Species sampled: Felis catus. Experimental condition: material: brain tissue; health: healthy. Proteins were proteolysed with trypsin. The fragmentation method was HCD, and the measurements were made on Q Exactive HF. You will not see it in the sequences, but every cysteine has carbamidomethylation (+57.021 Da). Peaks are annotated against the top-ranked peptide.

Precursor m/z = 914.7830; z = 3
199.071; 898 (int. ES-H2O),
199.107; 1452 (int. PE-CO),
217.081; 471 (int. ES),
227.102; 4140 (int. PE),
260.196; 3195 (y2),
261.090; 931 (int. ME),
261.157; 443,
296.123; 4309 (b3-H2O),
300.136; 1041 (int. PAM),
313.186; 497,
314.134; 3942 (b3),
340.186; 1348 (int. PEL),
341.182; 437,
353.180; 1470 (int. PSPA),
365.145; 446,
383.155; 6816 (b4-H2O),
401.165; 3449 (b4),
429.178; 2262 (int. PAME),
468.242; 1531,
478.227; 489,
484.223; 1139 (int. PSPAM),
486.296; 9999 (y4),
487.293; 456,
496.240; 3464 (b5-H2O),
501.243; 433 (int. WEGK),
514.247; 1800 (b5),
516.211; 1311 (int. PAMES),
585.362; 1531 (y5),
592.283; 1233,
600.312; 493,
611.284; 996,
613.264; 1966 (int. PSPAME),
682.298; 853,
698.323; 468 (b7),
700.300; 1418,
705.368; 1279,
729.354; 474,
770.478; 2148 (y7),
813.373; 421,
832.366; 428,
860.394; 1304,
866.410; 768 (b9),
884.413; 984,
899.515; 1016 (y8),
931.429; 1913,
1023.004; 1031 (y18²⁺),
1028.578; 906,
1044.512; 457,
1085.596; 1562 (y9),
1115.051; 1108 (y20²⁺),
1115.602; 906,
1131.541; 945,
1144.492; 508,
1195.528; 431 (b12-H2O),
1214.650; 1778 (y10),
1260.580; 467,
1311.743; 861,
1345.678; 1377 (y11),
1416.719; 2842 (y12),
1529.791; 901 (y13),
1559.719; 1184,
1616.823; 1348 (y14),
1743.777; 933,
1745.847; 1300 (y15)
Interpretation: SPESLPSPAMESIAMEWEGKVPELK, 99%
Modified residues: none
Elemental formula: C121H192N28O40S2
Theoretical neutral mass: 2741.3292 Da
Intensity explained: 76%
Bonds covered: 17 of 24
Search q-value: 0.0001
Protein match: Microtubule associated protein 1A (MAP1A, A0ABI7Z5R3)
Organism: Felis catus
Observed mass: 2741.327 Da
Order not fixed by the main ion series: S1-E3, P6-S7, P8-A9, G19-K20, P22-E23, L24-K25